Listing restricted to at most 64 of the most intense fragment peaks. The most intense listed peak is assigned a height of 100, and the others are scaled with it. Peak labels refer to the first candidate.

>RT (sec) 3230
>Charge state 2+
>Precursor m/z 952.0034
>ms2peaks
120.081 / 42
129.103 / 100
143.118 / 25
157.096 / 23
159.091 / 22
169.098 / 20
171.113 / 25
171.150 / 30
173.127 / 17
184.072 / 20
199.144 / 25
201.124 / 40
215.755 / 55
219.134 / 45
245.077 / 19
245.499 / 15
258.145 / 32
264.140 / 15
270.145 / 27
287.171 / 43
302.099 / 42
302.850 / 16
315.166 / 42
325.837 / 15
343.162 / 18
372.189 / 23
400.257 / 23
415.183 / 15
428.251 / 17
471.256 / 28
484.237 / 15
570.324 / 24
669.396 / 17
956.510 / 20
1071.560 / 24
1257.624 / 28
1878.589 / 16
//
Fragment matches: 219.134 (y(2)), 199.144 (b(2)), 570.324 (b(6)), 669.396 (b(7)), 1071.560 (b(11)), 1257.624 (b(13)), 201.124 (y(2)-H2O), 171.150 (a(2)), 258.145 (internal IGS), 302.099 (internal DEG), 315.166 (internal GIGS), 343.162 (internal AGDV), 372.189 (internal KAGD), 415.183 (internal DEGI)
Peptide: VVKAGDVTSVDEGIGSGLLS
Match confidence: 90%
PTMs: none
Calculated mass: 1901.9946 Da
Precursor error: -1.2 ppm
Bonds covered: 6 of 19
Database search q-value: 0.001
Precursor neutral mass: 1901.992 Da

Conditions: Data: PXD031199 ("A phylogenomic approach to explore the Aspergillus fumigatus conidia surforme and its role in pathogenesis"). Recorded for this sample: material: conidial surface peptides (trypsin shaving); medium: potato dextrose agar. The protease here was trypsin. MS instrument: Q Exactive HF.